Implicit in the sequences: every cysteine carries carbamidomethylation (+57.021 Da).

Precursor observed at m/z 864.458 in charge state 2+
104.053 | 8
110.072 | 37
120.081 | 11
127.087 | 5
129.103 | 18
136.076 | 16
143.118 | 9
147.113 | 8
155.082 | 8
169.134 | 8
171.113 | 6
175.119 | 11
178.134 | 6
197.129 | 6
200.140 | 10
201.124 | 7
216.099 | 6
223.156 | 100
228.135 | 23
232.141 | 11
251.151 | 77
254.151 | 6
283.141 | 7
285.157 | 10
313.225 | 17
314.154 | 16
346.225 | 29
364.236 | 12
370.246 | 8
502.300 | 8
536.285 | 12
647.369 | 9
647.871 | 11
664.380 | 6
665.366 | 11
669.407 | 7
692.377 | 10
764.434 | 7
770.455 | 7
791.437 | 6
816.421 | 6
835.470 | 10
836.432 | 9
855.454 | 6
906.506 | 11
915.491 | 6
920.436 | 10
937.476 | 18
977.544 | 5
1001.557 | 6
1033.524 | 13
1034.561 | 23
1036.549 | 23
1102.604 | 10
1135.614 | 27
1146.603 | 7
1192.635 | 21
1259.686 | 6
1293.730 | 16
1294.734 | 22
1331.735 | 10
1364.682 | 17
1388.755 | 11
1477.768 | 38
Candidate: HILGDGVVTGFGTIEGR (prob. 99%)
Mods: none
Molecular formula: C76H122N22O24
Calculated mass: 1726.9002 Da
Matched intensity: 54%
Backbone bonds with an ion: 9 of 16
Observed mass: 1726.901 Da
Stretches of unproven order: H1-I2, G4-D5, G10-E15
Fragment assignments:
175.12	y1+
232.14	y2+
836.43	y8+
937.48	y9+
1036.55	y10+
1135.61	y11+
1192.64	y12+
1364.68	y14+
1477.77	y15+
251.15	b2+
364.24	b3+
536.29	b5+
692.38	b7+
791.44	b8+
346.23	b3-H2O+
223.16	a2+
664.38	a7+
855.45	parent-H2O++
143.12	int. LG-CO
171.11	int. LG
201.12	int. VT
110.07	imm(H)
120.08	imm(F)

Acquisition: The sample: organism: mouse cecal microbiota; treatment: 100% U-13C glucose labelling; medium: deoxygenated M9 medium with 0.3 g/L sodium thioglycolate; setting: anaerobic incubation. Cleavage enzyme: trypsin. Mass spectrometer Orbitrap Fusion Lumos, fragmentation HCD.